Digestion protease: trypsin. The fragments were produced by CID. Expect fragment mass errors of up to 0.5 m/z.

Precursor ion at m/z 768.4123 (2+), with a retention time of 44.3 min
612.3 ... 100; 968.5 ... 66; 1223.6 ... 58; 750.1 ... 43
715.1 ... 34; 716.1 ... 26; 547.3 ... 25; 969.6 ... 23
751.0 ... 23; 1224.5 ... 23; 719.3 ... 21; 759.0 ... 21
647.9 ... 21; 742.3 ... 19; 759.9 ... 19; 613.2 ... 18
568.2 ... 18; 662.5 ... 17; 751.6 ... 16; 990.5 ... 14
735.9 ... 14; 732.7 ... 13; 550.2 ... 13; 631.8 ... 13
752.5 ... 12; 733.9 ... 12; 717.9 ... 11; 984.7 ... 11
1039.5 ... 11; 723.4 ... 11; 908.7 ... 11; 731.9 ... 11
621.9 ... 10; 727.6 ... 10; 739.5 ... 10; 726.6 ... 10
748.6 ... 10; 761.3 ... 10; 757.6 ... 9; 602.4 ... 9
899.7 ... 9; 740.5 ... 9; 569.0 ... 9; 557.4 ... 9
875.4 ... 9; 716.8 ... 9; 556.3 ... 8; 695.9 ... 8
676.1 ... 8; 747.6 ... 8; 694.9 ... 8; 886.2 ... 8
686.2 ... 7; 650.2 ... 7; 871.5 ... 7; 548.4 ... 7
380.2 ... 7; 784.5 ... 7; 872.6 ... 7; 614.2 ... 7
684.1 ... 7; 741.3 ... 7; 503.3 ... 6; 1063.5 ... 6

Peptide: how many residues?
It contains 17 residues.

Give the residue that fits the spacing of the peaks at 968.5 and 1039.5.
A difference of 71.0 is observed; it matches alanine (A), residue mass 71.0.

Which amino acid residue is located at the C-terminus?
Arginine, symbol R.

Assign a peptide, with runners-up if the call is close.
AVAAPSAPSPLAAAGER - very high

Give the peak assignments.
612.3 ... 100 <y13++>; 968.5 ... 66 <y10>; 1223.6 ... 58 <y13>; 750.1 ... 43 <?>
715.1 ... 34 <?>; 716.1 ... 26 <?>; 547.3 ... 25 <?>; 969.6 ... 23 <y10 13C>
751.0 ... 23 <?>; 1224.5 ... 23 <y13 13C>; 719.3 ... 21 <?>; 759.0 ... 21 <?>
647.9 ... 21 <y14++>; 742.3 ... 19 <?>; 759.9 ... 19 <?>; 613.2 ... 18 <?>
568.2 ... 18 <b7>; 662.5 ... 17 <?>; 751.6 ... 16 <?>; 990.5 ... 14 <?>
735.9 ... 14 <?>; 732.7 ... 13 <?>; 550.2 ... 13 <b7-H2O>; 631.8 ... 13 <?>
752.5 ... 12 <?>; 733.9 ... 12 <?>; 717.9 ... 11 <?>; 984.7 ... 11 <?>
1039.5 ... 11 <y11>; 723.4 ... 11 <?>; 908.7 ... 11 <?>; 731.9 ... 11 <?>
621.9 ... 10 <?>; 727.6 ... 10 <?>; 739.5 ... 10 <?>; 726.6 ... 10 <?>
748.6 ... 10 <?>; 761.3 ... 10 <?>; 757.6 ... 9 <?>; 602.4 ... 9 <?>
899.7 ... 9 <?>; 740.5 ... 9 <?>; 569.0 ... 9 <?>; 557.4 ... 9 <y6-NH3>
875.4 ... 9 <?>; 716.8 ... 9 <?>; 556.3 ... 8 <y6-H2O>; 695.9 ... 8 <?>
676.1 ... 8 <?>; 747.6 ... 8 <?>; 694.9 ... 8 <?>; 886.2 ... 8 <?>
686.2 ... 7 <?>; 650.2 ... 7 <?>; 871.5 ... 7 <y9>; 548.4 ... 7 <?>
380.2 ... 7 <?>; 784.5 ... 7 <y8>; 872.6 ... 7 <?>; 614.2 ... 7 <?>
684.1 ... 7 <?>; 741.3 ... 7 <?>; 503.3 ... 6 <y5>; 1063.5 ... 6 <?>

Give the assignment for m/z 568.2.
Peak at m/z 568.2, assigned b7: the first 7 residues (AVAAPSA), charge 1+.

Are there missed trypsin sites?
No missed sites.